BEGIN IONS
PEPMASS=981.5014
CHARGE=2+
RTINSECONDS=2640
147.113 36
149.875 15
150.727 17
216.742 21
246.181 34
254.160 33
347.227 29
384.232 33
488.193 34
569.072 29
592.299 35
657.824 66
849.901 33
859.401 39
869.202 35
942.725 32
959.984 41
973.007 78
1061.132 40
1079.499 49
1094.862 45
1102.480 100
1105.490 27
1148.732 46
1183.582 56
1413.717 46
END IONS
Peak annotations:
147.11  y1
246.18  y2
347.23  y3
384.23  b3
592.30  b11++
657.82  b12++
849.90  b16-H2O++
973.01  precursor-NH3++
1183.58  b11
1413.72  b13
First choice: LNRLPSAC[+57.0215]VGDMVMATVK, 90%
Modified residues: carbamidomethylation on C8 | Precursor mass error: -0.7 ppm | Explained intensity: 42% | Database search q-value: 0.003 | Observed mass: 1960.988 Da

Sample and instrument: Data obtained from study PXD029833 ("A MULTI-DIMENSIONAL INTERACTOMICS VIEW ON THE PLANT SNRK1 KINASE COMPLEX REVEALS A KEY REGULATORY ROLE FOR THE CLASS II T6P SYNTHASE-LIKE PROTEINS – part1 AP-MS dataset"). Species sampled: Arabidopsis thaliana. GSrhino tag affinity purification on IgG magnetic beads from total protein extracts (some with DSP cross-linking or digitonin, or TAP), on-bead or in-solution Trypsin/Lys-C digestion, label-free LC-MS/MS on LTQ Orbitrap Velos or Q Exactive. For digestion, trypsin was used.